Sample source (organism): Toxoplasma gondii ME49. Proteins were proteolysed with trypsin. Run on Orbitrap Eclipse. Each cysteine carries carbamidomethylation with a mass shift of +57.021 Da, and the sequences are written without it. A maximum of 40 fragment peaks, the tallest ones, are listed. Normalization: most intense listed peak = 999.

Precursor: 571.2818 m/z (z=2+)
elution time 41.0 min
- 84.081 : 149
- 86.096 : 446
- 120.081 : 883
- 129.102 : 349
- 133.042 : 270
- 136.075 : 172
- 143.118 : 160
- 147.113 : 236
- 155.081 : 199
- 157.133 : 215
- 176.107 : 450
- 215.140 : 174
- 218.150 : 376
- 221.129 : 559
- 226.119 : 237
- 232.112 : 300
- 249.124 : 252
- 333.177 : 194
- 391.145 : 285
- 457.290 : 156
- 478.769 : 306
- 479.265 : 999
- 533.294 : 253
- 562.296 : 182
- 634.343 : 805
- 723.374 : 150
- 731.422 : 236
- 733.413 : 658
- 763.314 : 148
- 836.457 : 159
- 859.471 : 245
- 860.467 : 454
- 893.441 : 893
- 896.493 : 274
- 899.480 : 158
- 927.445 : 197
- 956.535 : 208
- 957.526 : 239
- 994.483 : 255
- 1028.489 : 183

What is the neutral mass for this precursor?
Using (m/z − 1.00728) × 2, the mass is 1140.549 Da.

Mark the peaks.
84.081 (immonium K-NH3), 86.096 (immonium L/I), 120.081 (immonium F), 129.102 (y1-H2O), 133.042 (immonium C(cam)), 147.113 (y1), 218.150 (y2), 221.129 (a2), 249.124 (b2), 333.177 (y3), 391.145 (b3-H2O), 533.294 (y5), 634.343 (y6), 733.413 (y7), 893.441 (y8), 994.483 (y9)

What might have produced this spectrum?
FTCVTSLDAK, probability 99%

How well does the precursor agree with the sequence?
A theoretical m/z of 571.2815 puts the error at +0.5 ppm.

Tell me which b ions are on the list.
b2.

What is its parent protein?
Protein kinase (TGME49_259710, A0A125YJ45), residues 216 to 225.